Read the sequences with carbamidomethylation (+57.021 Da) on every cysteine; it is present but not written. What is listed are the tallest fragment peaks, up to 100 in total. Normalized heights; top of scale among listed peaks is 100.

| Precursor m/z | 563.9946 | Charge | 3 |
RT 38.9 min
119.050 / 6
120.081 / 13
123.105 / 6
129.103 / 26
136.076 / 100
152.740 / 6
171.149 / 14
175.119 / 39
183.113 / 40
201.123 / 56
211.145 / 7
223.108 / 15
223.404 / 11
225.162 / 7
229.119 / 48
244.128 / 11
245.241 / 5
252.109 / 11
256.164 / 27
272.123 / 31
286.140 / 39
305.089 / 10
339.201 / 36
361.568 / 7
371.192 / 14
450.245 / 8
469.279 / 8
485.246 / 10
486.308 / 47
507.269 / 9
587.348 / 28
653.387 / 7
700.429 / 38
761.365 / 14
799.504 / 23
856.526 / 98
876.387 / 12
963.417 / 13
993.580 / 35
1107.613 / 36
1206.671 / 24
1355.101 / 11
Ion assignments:
| m/z | ion |
|---|---|
| 175.119 | y1 +R |
| 486.308 | y4 +PIT |
| 587.348 | y5 +T |
| 700.429 | y6 +L |
| 799.504 | y7 +V |
| 856.526 | y8 +G |
| 993.580 | y9 +H |
| 1107.613 | y10 +N |
| 1206.671 | y11 +V |
| 653.387 | y12^2+ +V |
| 229.119 | b2 +LD |
| 286.140 | b3 +G |
| 469.279 | y4-17 |
| 201.123 | a2 |
| 211.145 | int PI |
| 252.109 | int NH |
| 256.164 | int GVV |
| 272.123 | int DGV |
| 371.192 | int DGVV |
| 450.245 | int VVNH |
Possible identities:
1) LDGVVVNHGVLTPITR | 0.99
Elemental formula: C75H128N22O22
Matched intensity: 62%
Backbone bonds with an ion: 12 of 15
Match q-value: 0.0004
From protein: Uncharacterized protein (SMACR_05462, A0A8S8ZMA1)
Organism: Sordaria macrospora

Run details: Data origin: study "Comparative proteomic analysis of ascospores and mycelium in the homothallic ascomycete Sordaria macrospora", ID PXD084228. Species: Sordaria macrospora. Recorded for this sample: genotype: wild type; medium: SWG medium. Cleaved with trypsin. Acquisition: HCD on Q Exactive HF.